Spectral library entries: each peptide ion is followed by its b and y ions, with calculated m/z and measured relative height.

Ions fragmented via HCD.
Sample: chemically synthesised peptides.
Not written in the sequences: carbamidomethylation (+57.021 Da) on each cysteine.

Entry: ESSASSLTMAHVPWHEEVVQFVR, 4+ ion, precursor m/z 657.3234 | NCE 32
175.119 39 y1
217.082 14 b2
274.187 5 y2
421.256 12 y3
541.252 6 b15+++
549.314 23 y4
554.623 8 y13+++
571.801 49 y9++
578.302 8 y14+++
621.982 10 y15+++
648.383 27 y5
655.665 35 y16+++
664.841 13 y10++
693.359 23 y17+++
713.367 100 y11++
722.370 52 y18+++
747.451 25 y6
751.381 87 y19+++
762.902 39 y12++
775.060 17 y20+++
804.071 9 y21+++
831.431 30 y13++
833.081 4 y22+++
866.950 32 y14++
876.494 40 y7
932.470 25 y15++
982.994 45 y16++
1005.536 56 y8
1039.536 9 y17++
1126.568 6 y19++
1142.595 13 y9
1328.675 4 y10
1425.727 65 y11
1524.796 6 y12

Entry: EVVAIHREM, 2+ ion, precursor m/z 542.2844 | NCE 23
150.058 5 y1
229.118 50 b2
279.101 5 y2
286.634 3 y4++
328.187 27 b3
343.176 5 y5++
378.695 20 y6++
399.224 35 b4
428.229 100 y7++
435.202 25 y3
467.759 18 b8++
477.763 15 y8++
512.308 10 b5
572.261 78 y4
649.367 13 b6
685.345 52 y5
756.382 77 y6
805.468 7 b7
855.451 50 y7

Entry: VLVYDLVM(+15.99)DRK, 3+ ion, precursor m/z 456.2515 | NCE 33
147.113 18 y1
152.111 2 y2++
213.160 100 b2
283.142 2 y4++
303.214 42 y2
312.228 6 b3
332.676 7 y5++
389.218 31 y6++
418.241 13 y3
446.731 35 y7++
475.292 1 b4
528.263 95 y8++
565.276 48 y4
577.797 58 y9++
590.318 3 b5
634.339 21 y10++
664.345 52 y5
777.429 38 y6
892.456 75 y7
1055.519 37 y8

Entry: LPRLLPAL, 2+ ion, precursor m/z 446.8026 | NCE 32
132.102 26 y1
203.139 3 y2
211.144 2 b2
240.668 1 b4++
297.210 6 b5++
300.192 21 y3
345.737 12 b6++
367.245 10 b3
381.255 2 b7++
413.276 1 y4
480.329 28 b4
593.413 100 b5
682.461 3 y6
690.466 1 b6
761.503 44 b7
779.514 16 y7

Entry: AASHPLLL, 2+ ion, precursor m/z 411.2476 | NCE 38
132.102 88 y1
143.081 26 b2
245.186 22 y2
367.172 100 b4
455.323 14 y4
464.225 48 b5
577.309 63 b6

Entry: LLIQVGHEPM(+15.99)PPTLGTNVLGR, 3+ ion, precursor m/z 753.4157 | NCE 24
175.119 1 y1
227.175 16 b2
232.140 2 y2
340.259 3 b3
345.224 2 y3
415.248 1 y8++
444.293 1 y4
445.758 1 b8++
468.318 2 b4
494.285 4 b9++
514.298 2 y10++
558.336 1 y5
562.825 100 y11++
567.386 2 b5
567.802 17 b10++
616.329 1 b11++
624.408 1 b6
636.342 1 y12++
659.383 2 y6
664.855 1 b12++
684.869 4 y13++
715.379 3 b13++
716.405 14 y7
761.467 1 b7
771.921 1 b14++
800.432 1 b15++
817.920 1 y15++
829.489 7 y8
846.430 8 y16++
850.956 1 b16++
890.509 5 b8
895.965 7 y17++
930.537 3 y9
957.511 1 b18++
959.994 8 y18++
987.562 1 b9
1016.536 11 y19++
1027.589 9 y10
1073.078 1 y20++
1124.642 18 y11
1134.598 31 b10
1368.730 2 y13
1429.751 1 b13
1497.773 1 y14
1542.835 1 b14
1700.904 1 b16

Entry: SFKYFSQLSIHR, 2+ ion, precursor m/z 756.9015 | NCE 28
175.119 27 y1
235.108 4 b2
312.178 23 y2
363.203 14 b3
425.262 5 y3
512.294 21 y4
526.266 41 b4
575.804 5 y9++
625.378 14 y5
639.851 77 y10++
673.334 22 b5
753.437 16 y6
840.469 66 y7
987.537 99 y8
1001.509 5 b8
1150.600 100 y9
1278.695 12 y10

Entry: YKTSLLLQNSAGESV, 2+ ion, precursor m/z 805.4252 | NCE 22
118.086 4 y1
205.118 71 y2
292.166 29 b2
334.161 8 y3
391.182 21 y4
393.213 9 b3
462.219 19 y5
480.245 9 b4
549.251 22 y6
574.819 1 b10++
593.329 46 b5
610.338 4 b11++
638.848 5 b12++
663.294 46 y7
703.370 97 b13++
706.413 94 b6
723.894 5 y14++
746.886 89 b14++
791.353 91 y8
819.497 100 b7
904.437 71 y9
947.556 45 b8
1017.521 34 y10
1061.599 16 b9
1130.605 7 y11
1148.631 14 b10
1217.637 5 y12
1219.668 30 b11
1276.690 10 b12
1318.685 11 y13
1405.732 28 b13

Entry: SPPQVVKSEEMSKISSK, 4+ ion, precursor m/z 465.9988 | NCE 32
147.113 12 y1
185.092 22 b2
217.134 1 y6+++
217.634 1 y4++
234.145 9 y2
281.682 1 y5++
282.145 1 b3
321.177 18 y3
368.721 1 b7++
390.718 4 y7++
410.203 2 b4
418.552 1 y11+++
434.261 13 y4
455.239 4 y8++
476.759 3 b9++
484.597 1 y13+++
509.272 3 b5
514.273 1 b14+++
519.760 2 y9++
527.284 3 y14+++
541.280 1 b10++
543.284 1 b15+++
559.634 100 y15+++
562.356 5 y5
563.276 12 y10++
591.985 12 y16+++
606.800 2 b11++
608.340 2 b6
627.324 17 y11++
649.388 14 y6
676.858 12 y12++
726.392 23 y13++
780.428 8 y7
790.422 11 y14++
838.948 2 y15++
909.471 6 y8
1038.514 3 y9
1125.546 8 y10
1253.641 2 y11
1352.709 1 y12

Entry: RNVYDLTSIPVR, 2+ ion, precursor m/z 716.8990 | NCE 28
175.119 47 y1
271.151 5 b2
370.220 2 b3
371.240 18 y3
431.725 1 b7++
484.324 4 y4
533.283 3 b4
571.356 4 y5
648.310 100 b5
672.404 7 y6
761.394 4 b6
785.488 100 y7
949.474 10 b8
1062.558 29 b9
1063.578 21 y9
1162.647 6 y10
1258.679 16 b11
1276.690 18 y11

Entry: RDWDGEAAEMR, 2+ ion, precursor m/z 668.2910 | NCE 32
175.119 71 y1
272.135 25 b2
306.159 100 y2
458.215 5 b3
506.239 20 y4
573.242 74 b4
577.276 25 y5
759.306 16 b6
763.340 83 y7
830.343 12 b7
878.367 11 y8
901.380 15 b8
1030.422 60 b9
1064.447 18 y9
1161.463 13 b10
1179.474 14 y10

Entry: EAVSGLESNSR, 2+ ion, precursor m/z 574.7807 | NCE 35
175.119 45 y1
201.087 60 b2
262.151 4 y2
300.155 10 b3
353.180 4 y6++
444.209 13 b5
463.226 36 y4
592.269 42 y5
705.353 21 y6
762.374 54 y7
849.406 100 y8
948.474 18 y9

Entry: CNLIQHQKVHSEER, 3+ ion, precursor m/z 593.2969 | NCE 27
175.119 22 y1
275.081 79 b2
304.162 39 y2
329.151 19 y5++
378.685 12 y6++
388.165 72 b3
501.249 19 b4
506.762 16 y8++
520.236 30 y4
561.298 28 b9++
575.292 50 y9++
629.827 15 b10++
639.321 61 y10++
657.295 51 y5
695.863 89 y11++
737.865 23 b12++
752.405 100 y12++
756.363 27 y6
766.366 14 b6
809.426 21 y13++
1012.517 14 y8